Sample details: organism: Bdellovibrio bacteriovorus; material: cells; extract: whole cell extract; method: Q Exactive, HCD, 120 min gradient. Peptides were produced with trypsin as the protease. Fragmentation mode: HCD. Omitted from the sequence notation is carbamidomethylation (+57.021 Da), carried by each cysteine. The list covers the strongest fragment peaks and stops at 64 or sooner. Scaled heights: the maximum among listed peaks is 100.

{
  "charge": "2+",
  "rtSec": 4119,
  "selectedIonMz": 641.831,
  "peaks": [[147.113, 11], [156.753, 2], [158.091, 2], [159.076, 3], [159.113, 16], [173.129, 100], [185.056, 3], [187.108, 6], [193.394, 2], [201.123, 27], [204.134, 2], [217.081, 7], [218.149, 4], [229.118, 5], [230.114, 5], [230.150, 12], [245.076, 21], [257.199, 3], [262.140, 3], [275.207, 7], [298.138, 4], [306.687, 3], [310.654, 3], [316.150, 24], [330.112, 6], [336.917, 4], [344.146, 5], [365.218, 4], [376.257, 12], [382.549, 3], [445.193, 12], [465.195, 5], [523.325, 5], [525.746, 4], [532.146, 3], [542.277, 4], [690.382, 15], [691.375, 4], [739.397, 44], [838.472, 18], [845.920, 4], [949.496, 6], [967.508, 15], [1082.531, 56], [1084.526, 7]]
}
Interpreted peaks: y1 (147.113); y2 (275.207); y3 (376.257); y4 (523.325); y6 (739.397); y7 (838.472); y8 (967.508); y9 (1082.531); b2 (201.123); b3 (316.150); b4 (445.193); y2-H2O (257.199); y8-H2O (949.496); b3-H2O (298.138); a2 (173.129); internal-VS-CO (159.113); internal-VS (187.108); internal-SE (217.081); internal-LD (229.118); internal-TK (230.150); internal-DE (245.076); internal-DEV (344.146); internal-SEFT (465.195)
Leading candidate: SLDEVSEFTKK - 0.99
Modified residues: none
Formula: C56H91N13O21
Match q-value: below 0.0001
Protein's organism: Bdellovibrio bacteriovorus
Observed mass: 1281.647 Da